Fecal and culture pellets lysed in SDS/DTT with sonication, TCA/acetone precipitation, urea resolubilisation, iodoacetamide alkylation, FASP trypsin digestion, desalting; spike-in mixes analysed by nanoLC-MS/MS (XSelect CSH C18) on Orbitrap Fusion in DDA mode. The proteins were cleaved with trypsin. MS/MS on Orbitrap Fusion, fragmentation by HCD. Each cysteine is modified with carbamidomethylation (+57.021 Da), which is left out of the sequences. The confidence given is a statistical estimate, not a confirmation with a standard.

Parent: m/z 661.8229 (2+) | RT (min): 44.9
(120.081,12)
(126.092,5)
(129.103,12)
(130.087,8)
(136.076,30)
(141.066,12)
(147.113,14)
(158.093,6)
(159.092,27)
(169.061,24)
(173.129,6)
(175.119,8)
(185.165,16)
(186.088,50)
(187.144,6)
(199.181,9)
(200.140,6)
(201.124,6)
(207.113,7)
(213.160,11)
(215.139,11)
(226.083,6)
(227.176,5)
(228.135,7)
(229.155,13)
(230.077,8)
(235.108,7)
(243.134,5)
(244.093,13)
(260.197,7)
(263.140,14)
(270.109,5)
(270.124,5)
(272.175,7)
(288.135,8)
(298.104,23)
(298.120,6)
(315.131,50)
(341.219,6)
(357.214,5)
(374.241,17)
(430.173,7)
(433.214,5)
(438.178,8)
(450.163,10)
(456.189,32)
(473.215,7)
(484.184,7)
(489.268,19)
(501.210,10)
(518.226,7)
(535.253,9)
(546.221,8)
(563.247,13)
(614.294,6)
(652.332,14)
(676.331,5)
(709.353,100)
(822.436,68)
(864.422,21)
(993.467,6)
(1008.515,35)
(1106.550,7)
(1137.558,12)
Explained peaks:
709.353 y6
822.436 y7
186.088 b2
315.131 b3
1008.515 y8
136.076 imm. Y
159.092 imm. W
169.061 b2-NH3
298.104 b3-NH3
489.268 y4
374.241 y3
652.332 y5
147.113 y1
244.093 int(NE)
1137.558 y9
129.103 y1-H2O
501.210 b4
450.163 int(GYDN)
230.077 int(DN)
130.087 y1-NH3
473.215 a4
260.197 y2
484.184 b4-NH3
430.173 int(NEW)
228.135 int(NI)
614.294 b5
226.083 int(NE-H2O)
200.140 int(NI-CO)
158.093 a2
357.214 y3-NH3
Leading candidate: ANEWLGYDNIK (secure, 99%)
Modified residues: none; Elemental formula: C60H87N15O19; Calculated monoisotopic mass: 1321.6303 Da; Bonds covered: 9 of 10; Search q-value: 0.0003; Residues the ladder does not order: A1-N2